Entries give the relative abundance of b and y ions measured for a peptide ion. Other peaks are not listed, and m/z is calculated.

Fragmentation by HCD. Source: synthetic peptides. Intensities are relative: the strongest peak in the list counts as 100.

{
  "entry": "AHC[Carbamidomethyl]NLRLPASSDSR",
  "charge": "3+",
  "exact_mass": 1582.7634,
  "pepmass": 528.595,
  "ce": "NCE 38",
  "productMz": [175.119,209.103,262.151,360.170,369.134,376.685,377.178,416.712,433.227,464.210,481.753,483.177,494.762,551.304,560.788,596.261,608.326,622.279,661.817,688.341,719.332,752.362,756.870,832.416,865.446],
  "height": [9,48,100,4,4,7,3,1,2,2,2,1,2,2,1,1,13,6,1,64,19,2,2,6,1],
  "annotation": ["y1","b2","y2","y7++","b3","b6++","y3","y8++","b7++","y4","b8++","b4","y9++","y10++","b10++","b5","y11++","y6","b12++","y12++","y7","b6","y13++","y8","b7"]
}

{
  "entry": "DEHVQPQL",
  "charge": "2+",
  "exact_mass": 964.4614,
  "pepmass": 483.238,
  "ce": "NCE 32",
  "productMz": [132.102,260.160,305.135,353.661,357.213,382.136,417.691,481.204,609.263,706.315,834.374],
  "height": [20,4,5,8,19,67,1,56,100,6,7],
  "annotation": ["y1","y2","b5++","b6++","y3","b3","b7++","b4","b5","b6","b7"]
}

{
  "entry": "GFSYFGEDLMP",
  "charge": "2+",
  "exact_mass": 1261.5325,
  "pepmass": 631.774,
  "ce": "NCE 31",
  "productMz": [116.071,205.097,247.111,292.129,455.193,602.261,659.282,788.325,903.352,1016.436,1147.476],
  "height": [100,7,8,6,2,2,2,2,5,4,1],
  "annotation": ["y1","b2","y2","b3","b4","b5","b6","b7","b8","b9","b10"]
}

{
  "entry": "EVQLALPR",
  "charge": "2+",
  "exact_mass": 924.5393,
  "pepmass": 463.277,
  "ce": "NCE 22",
  "productMz": [175.119,228.650,229.118,272.172,285.192,349.221,357.177,385.256,398.756,456.293,470.261,541.298,569.377,654.382,697.436,796.504],
  "height": [2,1,16,58,1,29,21,60,3,100,7,5,68,2,43,1],
  "annotation": ["y1","y4++","b2","y2","y5++","y6++","b3","y3","y7++","y4","b4","b5","y5","b6","y6","y7"]
}

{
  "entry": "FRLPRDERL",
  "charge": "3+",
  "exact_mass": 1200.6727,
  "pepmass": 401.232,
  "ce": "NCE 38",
  "productMz": [132.102,288.203,335.711,393.217,393.224,417.246,417.261,449.759,457.746,532.273],
  "height": [65,100,7,56,56,53,53,13,10,27],
  "annotation": ["y1","y2","b5++","y6++","b6++","y3","b3","y7++","b7++","y4"]
}